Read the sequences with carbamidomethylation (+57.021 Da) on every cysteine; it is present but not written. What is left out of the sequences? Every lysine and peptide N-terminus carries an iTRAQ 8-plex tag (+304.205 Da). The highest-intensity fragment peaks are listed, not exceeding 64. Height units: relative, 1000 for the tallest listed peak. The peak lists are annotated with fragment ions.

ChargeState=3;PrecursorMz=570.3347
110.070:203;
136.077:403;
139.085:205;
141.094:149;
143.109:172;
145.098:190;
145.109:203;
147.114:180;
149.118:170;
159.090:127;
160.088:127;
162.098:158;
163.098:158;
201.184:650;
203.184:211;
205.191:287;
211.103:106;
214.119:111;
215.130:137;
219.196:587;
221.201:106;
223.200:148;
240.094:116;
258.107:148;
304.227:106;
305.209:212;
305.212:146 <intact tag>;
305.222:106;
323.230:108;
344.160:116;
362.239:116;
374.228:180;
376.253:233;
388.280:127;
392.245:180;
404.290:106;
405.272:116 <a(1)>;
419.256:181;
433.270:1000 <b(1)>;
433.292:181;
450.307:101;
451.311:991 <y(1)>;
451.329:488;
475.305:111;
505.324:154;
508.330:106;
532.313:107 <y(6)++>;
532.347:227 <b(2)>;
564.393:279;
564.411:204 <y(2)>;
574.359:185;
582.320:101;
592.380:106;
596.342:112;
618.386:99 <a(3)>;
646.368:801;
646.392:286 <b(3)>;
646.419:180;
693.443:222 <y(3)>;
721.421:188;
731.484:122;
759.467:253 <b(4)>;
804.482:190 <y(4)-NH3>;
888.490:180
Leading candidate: QVNLEQEIK (confidence 0.99)
Mods: only the fixed ones
Calculated mass: 1707.9981 Da
Intensity explained: 27%
Bond coverage: 7 of 8
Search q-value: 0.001
Protein match: Macrophage scavenger receptor 1 (MSR1, A0ABI7XRY7)
Protein's organism: Felis catus

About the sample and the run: Sample source (organism): Felis catus. Conditions of this sample: time: 7 days post-infection. The digestion used trypsin. Mass spectrometer: TripleTOF 5600.